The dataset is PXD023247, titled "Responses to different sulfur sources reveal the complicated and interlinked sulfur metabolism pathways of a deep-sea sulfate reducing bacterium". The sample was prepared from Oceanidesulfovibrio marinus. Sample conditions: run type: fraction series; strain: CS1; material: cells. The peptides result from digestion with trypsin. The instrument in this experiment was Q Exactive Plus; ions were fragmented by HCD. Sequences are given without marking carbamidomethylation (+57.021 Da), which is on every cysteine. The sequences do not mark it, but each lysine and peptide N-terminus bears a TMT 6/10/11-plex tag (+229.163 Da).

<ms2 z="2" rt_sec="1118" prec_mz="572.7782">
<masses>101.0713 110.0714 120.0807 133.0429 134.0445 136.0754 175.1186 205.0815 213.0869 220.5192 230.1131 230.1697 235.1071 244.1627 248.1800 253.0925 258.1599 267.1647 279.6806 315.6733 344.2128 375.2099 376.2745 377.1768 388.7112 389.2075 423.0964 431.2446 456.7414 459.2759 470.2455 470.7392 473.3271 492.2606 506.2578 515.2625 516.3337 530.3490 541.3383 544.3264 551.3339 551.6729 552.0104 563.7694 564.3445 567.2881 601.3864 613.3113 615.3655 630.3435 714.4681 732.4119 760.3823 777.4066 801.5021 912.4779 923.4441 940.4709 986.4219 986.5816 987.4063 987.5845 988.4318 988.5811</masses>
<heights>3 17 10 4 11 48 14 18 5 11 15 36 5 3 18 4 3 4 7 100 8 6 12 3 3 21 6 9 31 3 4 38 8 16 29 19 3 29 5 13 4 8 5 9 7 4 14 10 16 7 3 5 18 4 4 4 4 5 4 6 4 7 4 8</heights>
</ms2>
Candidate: REDFYAD - fairly confident
Modifications: only the fixed ones; Elemental formula: C48[13C]4H74N11[15N]O17; Monoisotopic mass: 1143.5399 Da; Intensity explained: 35%; Bonds covered: 4 of 6; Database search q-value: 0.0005
Interpreted peaks: 134.04 y1, 205.08 y2, 630.34 b3, 777.41 b4, 389.21 b4++, 940.47 b5, 470.74 b5++, 506.26 b6++, 613.31 b3-NH3, 760.38 b4-NH3, 923.44 b5-NH3, 912.48 a5, 563.77 precursor-H2O++, 120.08 imm(F), 136.08 imm(Y), 230.17 cleaved tag